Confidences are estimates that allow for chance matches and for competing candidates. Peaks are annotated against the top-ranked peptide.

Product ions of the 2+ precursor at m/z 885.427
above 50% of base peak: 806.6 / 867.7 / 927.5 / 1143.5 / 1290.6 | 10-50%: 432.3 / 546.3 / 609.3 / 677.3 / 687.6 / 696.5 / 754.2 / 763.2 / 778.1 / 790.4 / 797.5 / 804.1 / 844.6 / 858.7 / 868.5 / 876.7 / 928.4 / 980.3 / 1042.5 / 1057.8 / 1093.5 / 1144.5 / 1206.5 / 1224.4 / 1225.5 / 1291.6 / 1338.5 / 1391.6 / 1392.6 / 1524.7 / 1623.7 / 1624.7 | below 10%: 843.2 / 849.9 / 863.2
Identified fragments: y3 at 432.3; y4 at 546.3; b6-H2O at 609.3; y5 at 677.3; y11++ at 696.5; y12++ at 778.1; y6 at 790.4; y13-H2O++ at 797.5; y13++ at 806.6; b8 at 843.2; y14++ at 849.9; parent-H2O++ at 876.7; y7 at 927.5; y7 iso1 at 928.4; b9 at 980.3; y8 at 1042.5; b10 at 1093.5; y9 at 1143.5; y9 iso1 at 1144.5; b11-H2O at 1206.5; b11 at 1224.4; b11 iso1 at 1225.5; y10 at 1290.6; y10 iso1 at 1291.6; b12 at 1338.5; y11 at 1391.6; y11 iso1 at 1392.6; b13 at 1524.7; b14 at 1623.7; b14 iso1 at 1624.7
Rank 1: ASGYTFTDHIMNWVK
Assignment confidence: high, 99%
Modifications: none
Molecular formula: C81H116N20O23S
Intensity explained: 76%
Bonds covered: 14 of 14
Neutral mass: 1768.839 Da

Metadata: Proteins were proteolysed with trypsin. Run on LTQ Orbitrap. Fragments were measured at unit resolution, so match them within 0.5 m/z.